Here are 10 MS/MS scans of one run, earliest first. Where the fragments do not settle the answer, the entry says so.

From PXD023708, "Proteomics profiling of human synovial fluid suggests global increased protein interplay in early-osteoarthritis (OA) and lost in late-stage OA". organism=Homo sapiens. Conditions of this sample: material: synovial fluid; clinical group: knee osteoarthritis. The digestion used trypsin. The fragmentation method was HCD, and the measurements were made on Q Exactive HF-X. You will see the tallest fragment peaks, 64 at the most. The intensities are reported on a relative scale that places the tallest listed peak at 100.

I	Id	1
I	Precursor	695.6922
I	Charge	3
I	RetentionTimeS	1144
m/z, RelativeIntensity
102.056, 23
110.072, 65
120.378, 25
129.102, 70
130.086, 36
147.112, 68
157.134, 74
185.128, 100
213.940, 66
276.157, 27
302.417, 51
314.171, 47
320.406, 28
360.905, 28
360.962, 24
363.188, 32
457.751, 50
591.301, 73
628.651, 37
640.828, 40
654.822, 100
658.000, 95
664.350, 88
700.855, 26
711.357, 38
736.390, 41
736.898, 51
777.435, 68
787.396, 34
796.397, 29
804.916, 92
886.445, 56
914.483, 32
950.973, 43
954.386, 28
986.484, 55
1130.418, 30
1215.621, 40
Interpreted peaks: 147.112 y1; 276.157 y2; 363.188 y3; 664.350 y6; 777.435 y7; 914.483 y8; 457.751 y8(2+); 1215.621 y11; 736.390 y13(2+); 804.916 y14(2+); 886.445 y15(2+); 591.301 y15(3+); 950.973 y16(2+); 986.484 y17(2+); 658.000 y17(3+); 185.128 b2; 314.171 b3; 654.822 b11(2+); 711.357 b12(2+); 129.102 y1-18; 130.086 y1-17; 796.397 b14-18(2+); 157.134 a2; 102.056 imm(E); 110.072 imm(H); 736.898 y13(2+)+i
Match: LAEYHAK[Carbamidomethyl]ATEHLSTLSEK
Confidence: favoured, 65%
Lower-ranked matches: LAEYH[Carbamidomethyl]AKATEHLSTLSEK, outside chance, 10%

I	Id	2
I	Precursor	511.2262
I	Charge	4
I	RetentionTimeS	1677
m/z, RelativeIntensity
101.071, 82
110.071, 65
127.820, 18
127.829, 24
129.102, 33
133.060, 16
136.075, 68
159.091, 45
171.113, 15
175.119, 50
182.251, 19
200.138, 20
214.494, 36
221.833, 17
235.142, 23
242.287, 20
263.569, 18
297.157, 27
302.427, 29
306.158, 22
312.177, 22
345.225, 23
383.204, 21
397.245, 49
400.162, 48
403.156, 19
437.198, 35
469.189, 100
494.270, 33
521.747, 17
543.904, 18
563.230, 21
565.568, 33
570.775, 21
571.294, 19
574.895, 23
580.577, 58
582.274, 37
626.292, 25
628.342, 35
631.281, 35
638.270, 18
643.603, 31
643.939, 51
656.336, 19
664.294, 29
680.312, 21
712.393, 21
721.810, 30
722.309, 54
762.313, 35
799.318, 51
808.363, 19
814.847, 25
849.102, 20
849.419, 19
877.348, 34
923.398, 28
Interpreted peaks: 175.119 y1; 306.158 y2; 437.198 y3; 631.281 y5; 762.313 y6; 877.348 y7; 664.294 y10(2+); 721.810 y11(2+); 814.847 y12(2+); 643.603 y15(3+); 171.113 b2; 101.071 imm(Q); 110.071 imm(H); 159.091 imm(W); 643.939 y15(3+)+i
Match: IGDQWDK[Carbamidomethyl]QHDMGHMMR
Confidence: uncertain, 40%
Lower-ranked matches: IGDQWDKQH[Carbamidomethyl]DMGHMMR, outside chance, 30%

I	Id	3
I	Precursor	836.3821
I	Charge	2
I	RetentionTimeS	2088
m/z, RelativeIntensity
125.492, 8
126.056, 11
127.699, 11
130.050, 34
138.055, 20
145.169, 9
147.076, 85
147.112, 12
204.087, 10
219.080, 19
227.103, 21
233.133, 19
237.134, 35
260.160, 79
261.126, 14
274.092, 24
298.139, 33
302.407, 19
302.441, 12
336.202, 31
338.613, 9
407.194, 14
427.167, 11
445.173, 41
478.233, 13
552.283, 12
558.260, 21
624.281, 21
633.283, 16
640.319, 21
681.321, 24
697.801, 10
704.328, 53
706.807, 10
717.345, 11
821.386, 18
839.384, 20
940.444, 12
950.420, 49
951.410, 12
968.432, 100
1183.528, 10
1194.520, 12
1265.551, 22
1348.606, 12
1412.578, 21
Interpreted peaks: 147.076 y1; 260.160 y2; 407.194 y3; 478.233 y4; 704.328 y6; 237.134 b2; 336.202 b3; 552.283 b5; 681.321 b6; 839.384 b8; 968.432 b9; 1194.520 b11; 1265.551 b12; 633.283 b12(2+); 1412.578 b13; 706.807 b13(2+); 130.050 y1-17; 821.386 b8-18; 950.420 b9-18; 624.281 b12-18(2+); 1348.606 b13-64; 697.801 b13-18(2+); 219.080 AM[Oxidation] internal; 227.103 EP internal; 233.133 M[Oxidation]L-28 internal; 261.126 M[Oxidation]L internal; 298.139 PEA internal; 445.173 PEAM[Oxidation] internal; 558.260 PEAM[Oxidation]L internal
Match: VHVSEEGTEPEAM[Oxidation]LQ
Confidence: secure, 99%

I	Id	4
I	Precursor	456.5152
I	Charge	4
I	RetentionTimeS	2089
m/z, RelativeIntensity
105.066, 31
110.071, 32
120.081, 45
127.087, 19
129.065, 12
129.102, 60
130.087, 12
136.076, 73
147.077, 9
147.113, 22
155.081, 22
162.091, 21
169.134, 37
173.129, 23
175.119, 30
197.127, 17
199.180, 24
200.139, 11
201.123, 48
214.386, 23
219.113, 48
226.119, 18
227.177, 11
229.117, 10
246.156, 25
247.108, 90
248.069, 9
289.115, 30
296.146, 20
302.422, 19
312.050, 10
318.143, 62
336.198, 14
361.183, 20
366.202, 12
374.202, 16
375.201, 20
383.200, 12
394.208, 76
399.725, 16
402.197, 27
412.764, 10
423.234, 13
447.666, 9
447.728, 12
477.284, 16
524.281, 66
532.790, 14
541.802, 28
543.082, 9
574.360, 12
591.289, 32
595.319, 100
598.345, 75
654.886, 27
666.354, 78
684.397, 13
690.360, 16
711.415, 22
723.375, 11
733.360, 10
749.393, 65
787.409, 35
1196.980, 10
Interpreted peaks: 147.113 y1; 574.360 y4; 412.764 y6(2+); 477.284 y7(2+); 541.802 y8(2+); 598.345 y9(2+); 654.886 y10(2+); 711.415 y11(2+); 289.115 b3; 402.197 b4; 129.102 y1-18; 130.087 y1-17; 532.790 y8-18(2+); 147.077 a2; 374.202 a4; 110.071 imm(H)
Match: SSNLIILEEHLK[Carbamidomethyl]NKK
Confidence: outside chance, 35%
Lower-ranked matches: SSNLIILEEHLKNK[Carbamidomethyl]K, outside chance, 35%

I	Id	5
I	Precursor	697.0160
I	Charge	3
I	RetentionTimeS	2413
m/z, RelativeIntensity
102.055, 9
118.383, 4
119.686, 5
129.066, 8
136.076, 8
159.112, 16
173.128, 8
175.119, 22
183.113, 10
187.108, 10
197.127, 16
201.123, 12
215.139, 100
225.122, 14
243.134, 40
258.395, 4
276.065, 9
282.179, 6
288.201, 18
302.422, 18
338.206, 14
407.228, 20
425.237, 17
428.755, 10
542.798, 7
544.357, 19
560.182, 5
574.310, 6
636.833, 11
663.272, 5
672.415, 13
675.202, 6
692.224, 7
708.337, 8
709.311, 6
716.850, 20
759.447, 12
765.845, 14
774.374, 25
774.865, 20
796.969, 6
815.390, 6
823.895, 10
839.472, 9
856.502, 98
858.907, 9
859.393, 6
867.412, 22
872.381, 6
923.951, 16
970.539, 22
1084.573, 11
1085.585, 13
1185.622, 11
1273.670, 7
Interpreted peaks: 175.119 y1; 288.201 y2; 544.357 y4; 672.415 y5; 759.447 y6; 856.502 y7; 428.755 y7(2+); 970.539 y8; 1084.573 y9; 542.798 y9(2+); 1185.622 y10; 636.833 y11(2+); 716.850 y12(2+); 774.374 y13(2+); 823.895 y14(2+); 867.412 y15(2+); 923.951 y16(2+); 243.134 b2; 839.472 y7-17; 708.337 y12-17(2+); 765.845 y13-17(2+); 815.390 y14-17(2+); 858.907 y15-17(2+); 225.122 b2-18; 338.206 b3-18; 425.237 b4-18; 102.055 a1; 215.139 a2; 159.112 SV-28 internal; 173.128 LS-28 internal; 183.113 LS-18 internal; 187.108 SV internal; 201.123 LS internal; 276.065 DC[Carbamidomethyl] internal; 1085.585 y9+i
Match: EILSVDC[Carbamidomethyl]STNNPSQAK[Carbamidomethyl]LR
Confidence: favoured, 75%

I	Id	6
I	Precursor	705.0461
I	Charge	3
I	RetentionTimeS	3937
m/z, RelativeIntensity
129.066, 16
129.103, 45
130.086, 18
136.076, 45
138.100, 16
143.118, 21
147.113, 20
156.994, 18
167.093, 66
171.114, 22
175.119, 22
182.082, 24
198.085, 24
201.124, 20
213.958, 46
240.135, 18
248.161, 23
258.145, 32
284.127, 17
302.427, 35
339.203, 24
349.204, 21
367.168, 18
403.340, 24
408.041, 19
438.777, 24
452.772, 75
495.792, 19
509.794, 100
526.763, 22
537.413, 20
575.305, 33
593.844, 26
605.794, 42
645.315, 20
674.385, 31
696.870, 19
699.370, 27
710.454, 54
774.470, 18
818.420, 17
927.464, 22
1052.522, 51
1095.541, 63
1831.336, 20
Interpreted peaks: 147.113 y1; 248.161 y2; 349.204 y3; 927.464 y8; 1095.541 y10; 710.454 b6; 452.772 b7(2+); 509.794 b8(2+); 593.844 b10(2+); 129.103 y1-18; 130.086 y1-17; 699.370 parent-17(3+)
Match: VRVELLH[Carbamidomethyl]NPAFC[Carbamidomethyl]SLATTK
Confidence: uncertain, 40%

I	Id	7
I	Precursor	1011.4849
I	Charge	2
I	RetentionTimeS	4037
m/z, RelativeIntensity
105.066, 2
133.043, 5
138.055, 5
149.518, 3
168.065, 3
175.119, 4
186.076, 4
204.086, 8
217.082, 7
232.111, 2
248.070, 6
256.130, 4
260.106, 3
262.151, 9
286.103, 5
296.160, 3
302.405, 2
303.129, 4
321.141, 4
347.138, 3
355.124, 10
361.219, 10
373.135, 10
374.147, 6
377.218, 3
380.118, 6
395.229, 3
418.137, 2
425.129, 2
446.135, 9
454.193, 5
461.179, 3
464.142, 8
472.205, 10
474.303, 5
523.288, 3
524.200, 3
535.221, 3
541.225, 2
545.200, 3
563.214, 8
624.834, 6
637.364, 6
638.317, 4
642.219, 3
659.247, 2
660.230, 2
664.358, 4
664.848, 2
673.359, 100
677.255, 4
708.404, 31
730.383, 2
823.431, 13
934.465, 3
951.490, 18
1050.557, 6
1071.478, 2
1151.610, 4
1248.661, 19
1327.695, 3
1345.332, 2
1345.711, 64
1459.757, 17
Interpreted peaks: 175.119 y1; 262.151 y2; 361.219 y3; 474.303 y4; 637.364 y5; 708.404 y6; 823.431 y7; 951.490 y8; 1050.557 y9; 1151.610 y10; 1248.661 y11; 624.834 y11(2+); 1345.711 y12; 673.359 y12(2+); 1459.757 y13; 730.383 y13(2+); 217.082 b2; 464.142 b4; 563.214 b5; 677.255 b6; 1071.478 b10; 934.465 y8-17; 1327.695 y12-18; 664.358 y12-18(2+); 664.848 y12-17(2+); 286.103 b3-18; 446.135 b4-18; 545.200 b5-18; 659.247 b6-18; 660.230 b6-17; 535.221 a5; 232.111 C[Carbamidomethyl]V-28 internal; 248.070 SC[Carbamidomethyl] internal; 260.106 C[Carbamidomethyl]V internal; 296.160 PPT internal; 347.138 SC[Carbamidomethyl]V internal; 374.147 C[Carbamidomethyl]VN internal; 395.229 PPTV internal; 461.179 SC[Carbamidomethyl]VN internal; 523.288 PPTVQ internal; 638.317 PPTVQN[Deamidated] internal; 133.043 imm(C(cam))
Match: DTSC[Carbamidomethyl]VNPPTVQN[Deamidated]AYIVSR
Confidence: secure, 99%

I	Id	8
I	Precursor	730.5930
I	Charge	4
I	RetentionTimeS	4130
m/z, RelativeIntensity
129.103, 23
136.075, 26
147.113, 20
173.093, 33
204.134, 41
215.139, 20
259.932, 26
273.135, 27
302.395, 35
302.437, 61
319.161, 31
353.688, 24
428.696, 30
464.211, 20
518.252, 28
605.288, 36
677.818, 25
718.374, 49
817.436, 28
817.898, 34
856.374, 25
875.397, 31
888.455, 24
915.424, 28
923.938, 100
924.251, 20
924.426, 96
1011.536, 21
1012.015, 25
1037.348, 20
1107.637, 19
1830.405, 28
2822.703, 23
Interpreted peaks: 147.113 y1; 204.134 y2; 319.161 y3; 518.252 y6; 605.288 y7; 718.374 y8; 817.436 y9; 817.898 y17(2+); 875.397 y18(2+); 923.938 y19(2+); 129.103 y1-18; 915.424 y19-17(2+); 856.374 b7-18; 273.135 a2; 173.093 TA internal; 215.139 IT internal
Match: NWETEITAQPDGGKTENC[Carbamidomethyl]AVLSGAAN[Deamidated]GK
Confidence: probable, 90%

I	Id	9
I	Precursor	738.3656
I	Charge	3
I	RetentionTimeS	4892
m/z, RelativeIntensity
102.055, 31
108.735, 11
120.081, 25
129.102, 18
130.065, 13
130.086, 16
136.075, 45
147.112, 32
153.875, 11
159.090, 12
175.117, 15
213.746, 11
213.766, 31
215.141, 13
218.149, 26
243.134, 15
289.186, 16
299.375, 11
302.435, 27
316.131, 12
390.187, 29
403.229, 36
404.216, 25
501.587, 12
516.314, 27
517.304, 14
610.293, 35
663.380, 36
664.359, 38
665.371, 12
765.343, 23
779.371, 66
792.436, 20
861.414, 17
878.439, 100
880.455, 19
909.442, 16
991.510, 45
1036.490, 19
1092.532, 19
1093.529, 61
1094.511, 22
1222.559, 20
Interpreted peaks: 147.112 y1; 218.149 y2; 289.186 y3; 403.229 y4; 516.314 y5; 663.380 y6; 792.436 y7; 1036.490 y9; 1093.529 y10; 1222.559 y11; 779.371 b7; 390.187 b7(2+); 878.439 b8; 991.510 b9; 129.102 y1-18; 130.086 y1-17; 861.414 b8-17; 243.134 LE internal; 102.055 imm(E); 120.081 imm(F)
Match: LGEHNIDVLEGN[Deamidated]EQ[Deamidated]FINAAK
Confidence: favoured, 75%
Lower-ranked matches: LGEHNIDVLEGN[Deamidated]EQFIN[Deamidated]AAK, outside chance, 15%

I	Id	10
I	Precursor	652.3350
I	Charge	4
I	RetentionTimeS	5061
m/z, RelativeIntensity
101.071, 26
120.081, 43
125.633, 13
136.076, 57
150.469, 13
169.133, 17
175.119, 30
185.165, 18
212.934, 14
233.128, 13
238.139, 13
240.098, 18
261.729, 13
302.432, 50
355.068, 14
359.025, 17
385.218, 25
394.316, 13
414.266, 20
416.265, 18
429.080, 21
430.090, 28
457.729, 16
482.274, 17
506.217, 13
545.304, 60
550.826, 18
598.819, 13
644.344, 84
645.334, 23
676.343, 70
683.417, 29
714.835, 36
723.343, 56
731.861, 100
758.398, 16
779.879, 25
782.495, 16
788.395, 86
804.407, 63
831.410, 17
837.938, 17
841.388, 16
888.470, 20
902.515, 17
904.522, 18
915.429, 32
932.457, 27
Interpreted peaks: 175.119 y1; 416.265 y3; 545.304 y4; 676.343 y5; 804.407 y6; 932.457 y7; 888.470 y14(2+); 385.218 b3; 482.274 b4; 645.334 b5; 831.410 b7; 731.861 b12(2+); 788.395 b13(2+); 837.938 b14(2+); 915.429 y7-17; 457.729 y7-18(2+); 120.081 b2-17(2+); 233.128 b4-17(2+); 723.343 b12-17(2+); 779.879 b13-17(2+); 101.071 imm(Q); 136.076 imm(Y)
Match: RVEPYGENFNK[Carbamidomethyl]ALVQQMEQLR
Confidence: favoured, 70%